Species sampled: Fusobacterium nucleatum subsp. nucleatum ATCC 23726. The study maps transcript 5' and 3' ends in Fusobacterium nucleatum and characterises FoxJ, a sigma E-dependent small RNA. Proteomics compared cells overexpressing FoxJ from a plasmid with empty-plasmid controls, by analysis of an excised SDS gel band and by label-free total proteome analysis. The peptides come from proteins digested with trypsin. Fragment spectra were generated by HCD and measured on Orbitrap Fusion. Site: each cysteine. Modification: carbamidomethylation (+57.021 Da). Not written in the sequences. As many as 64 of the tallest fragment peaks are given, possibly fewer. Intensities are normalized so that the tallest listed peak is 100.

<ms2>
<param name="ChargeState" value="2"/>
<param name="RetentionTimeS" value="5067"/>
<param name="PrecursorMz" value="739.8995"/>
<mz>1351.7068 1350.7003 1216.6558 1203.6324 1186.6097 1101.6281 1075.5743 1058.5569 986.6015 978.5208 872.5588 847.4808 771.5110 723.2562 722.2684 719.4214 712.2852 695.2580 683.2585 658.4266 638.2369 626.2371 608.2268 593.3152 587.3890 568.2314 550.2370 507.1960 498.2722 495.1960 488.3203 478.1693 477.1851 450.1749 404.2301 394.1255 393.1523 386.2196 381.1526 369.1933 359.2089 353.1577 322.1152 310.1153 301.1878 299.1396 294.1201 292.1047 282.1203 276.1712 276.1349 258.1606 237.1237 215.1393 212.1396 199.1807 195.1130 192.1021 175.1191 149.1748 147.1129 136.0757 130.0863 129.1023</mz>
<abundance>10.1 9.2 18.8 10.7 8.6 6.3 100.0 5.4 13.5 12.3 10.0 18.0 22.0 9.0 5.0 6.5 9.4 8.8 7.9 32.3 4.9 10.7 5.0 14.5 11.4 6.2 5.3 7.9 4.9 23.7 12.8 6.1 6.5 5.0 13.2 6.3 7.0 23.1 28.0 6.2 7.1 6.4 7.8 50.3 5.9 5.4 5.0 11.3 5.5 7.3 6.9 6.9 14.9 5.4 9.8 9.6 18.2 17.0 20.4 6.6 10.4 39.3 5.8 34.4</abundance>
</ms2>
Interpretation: KFQPMGANFGIIR
Confidence: 99%
Could also be: none
PTMs: none
Chemical formula: C68H107N19O16S
Monoisotopic mass: 1477.7864 Da
Mass error: -1.3 ppm
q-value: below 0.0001
Protein's organism: Fusobacterium nucleatum
Measured neutral mass: 1477.784 Da
Labelled peaks: y1 at 175.1191; b2-H2O at 258.1606; b2 at 276.1712; b3-H2O at 386.2196; b3 at 404.2301; y6 at 719.4214; y8 at 847.4808; y9 at 978.5208; y10-NH3 at 1058.5569; y10 at 1075.5743; y11-NH3 at 1186.6097; y11 at 1203.6324; y12 at 1350.7003; y12 isotope at 1351.7068